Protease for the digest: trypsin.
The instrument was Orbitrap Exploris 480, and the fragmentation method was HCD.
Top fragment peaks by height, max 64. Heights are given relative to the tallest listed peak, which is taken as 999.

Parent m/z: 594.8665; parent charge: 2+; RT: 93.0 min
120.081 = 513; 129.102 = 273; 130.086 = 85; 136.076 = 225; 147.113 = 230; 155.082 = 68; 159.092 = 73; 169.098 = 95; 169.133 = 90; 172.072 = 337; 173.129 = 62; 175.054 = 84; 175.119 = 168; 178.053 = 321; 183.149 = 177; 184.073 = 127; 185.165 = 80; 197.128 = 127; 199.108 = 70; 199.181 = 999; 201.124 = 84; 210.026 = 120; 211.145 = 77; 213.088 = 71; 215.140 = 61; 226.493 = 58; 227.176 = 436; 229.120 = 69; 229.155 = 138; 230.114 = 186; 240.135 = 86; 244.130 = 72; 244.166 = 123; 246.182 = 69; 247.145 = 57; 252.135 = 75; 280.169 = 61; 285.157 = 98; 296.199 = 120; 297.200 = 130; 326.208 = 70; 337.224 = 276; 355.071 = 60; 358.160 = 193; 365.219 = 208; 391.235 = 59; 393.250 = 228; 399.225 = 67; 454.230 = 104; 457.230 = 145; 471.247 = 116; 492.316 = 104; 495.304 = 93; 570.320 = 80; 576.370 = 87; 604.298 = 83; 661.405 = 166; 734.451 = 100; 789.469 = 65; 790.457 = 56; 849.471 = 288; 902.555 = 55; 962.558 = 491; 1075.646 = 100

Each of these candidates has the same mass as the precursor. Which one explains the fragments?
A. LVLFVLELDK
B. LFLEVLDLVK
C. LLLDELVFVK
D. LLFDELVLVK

C - LLLDELVFVK.

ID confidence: very strong, 99%
Peak identities: 199.181 -> a2; 120.081 -> imm. F; 962.558 -> y8; 227.176 -> b2; 849.471 -> y7; 129.102 -> y1-H2O; 147.113 -> y1; 393.250 -> y3; 358.160 -> internal-LDE; 457.230 -> internal-DELV; 229.155 -> y2-NH3; 471.247 -> internal-LLDE; 492.316 -> y4; 734.451 -> y6; 1075.646 -> y9; 130.086 -> y1-NH3; 246.182 -> y2